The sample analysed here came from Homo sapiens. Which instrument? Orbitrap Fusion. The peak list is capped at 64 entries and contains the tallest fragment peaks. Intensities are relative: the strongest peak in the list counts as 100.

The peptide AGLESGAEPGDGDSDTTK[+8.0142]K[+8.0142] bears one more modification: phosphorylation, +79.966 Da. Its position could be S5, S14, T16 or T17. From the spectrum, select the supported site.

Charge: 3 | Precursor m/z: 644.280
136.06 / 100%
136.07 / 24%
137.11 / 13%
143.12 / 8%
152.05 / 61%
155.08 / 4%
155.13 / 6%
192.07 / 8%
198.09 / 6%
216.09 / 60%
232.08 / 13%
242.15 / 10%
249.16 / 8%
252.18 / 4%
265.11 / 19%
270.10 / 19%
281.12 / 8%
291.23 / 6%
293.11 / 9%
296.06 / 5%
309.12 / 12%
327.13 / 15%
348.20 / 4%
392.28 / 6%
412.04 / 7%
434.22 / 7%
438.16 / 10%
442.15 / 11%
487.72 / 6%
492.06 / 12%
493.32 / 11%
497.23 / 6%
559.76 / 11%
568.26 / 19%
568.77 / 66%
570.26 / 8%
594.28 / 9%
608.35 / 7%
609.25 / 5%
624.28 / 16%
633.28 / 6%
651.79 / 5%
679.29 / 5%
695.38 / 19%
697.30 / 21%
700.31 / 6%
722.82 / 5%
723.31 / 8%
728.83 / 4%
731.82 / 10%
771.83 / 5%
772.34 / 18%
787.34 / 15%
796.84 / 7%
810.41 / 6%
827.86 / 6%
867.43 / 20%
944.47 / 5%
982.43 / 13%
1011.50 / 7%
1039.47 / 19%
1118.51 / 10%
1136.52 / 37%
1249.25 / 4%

Evidence: y11(2+) at 568.77, y8 at 867.43 and y11 at 1136.52. Fits S5. Does not fit S14. Localization to S5 is in line with y11(2+) at 568.77, y8 at 867.43 and y11 at 1136.52; localization to T16 is not. There is a fit between y11(2+) at 568.77, y8 at 867.43 and y11 at 1136.52 and S5, and none between y11(2+) at 568.77, y8 at 867.43 and y11 at 1136.52 and T17. The site is S5: AGLES[+79.9663]GAEPGDGDSDTTK[+8.0142]K[+8.0142].

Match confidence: secure
Fragment matches: 155.13: y1; 291.23: y2; 392.28: y3; 493.32: y4; 608.35: y5; 695.38: y6; 348.20: y6(2+); 810.41: y7; 867.43: y8; 434.22: y8(2+); 1039.47: y10; 1136.52: y11; 568.77: y11(2+); 633.28: y12(2+); 697.30: y14(2+); 242.15: b3; 137.11: y1-H2O; 1118.51: y11-H2O; 559.76: y11-H2O(2+); 624.28: y12-H2O(2+); 731.82: y15-H3PO4(2+); 497.23: b6-H3PO4; 568.26: b7-H3PO4; 270.10: internal PGD; 296.06: internal S[+79.9663]GA; 327.13: internal PGDG; 442.15: internal PGDGD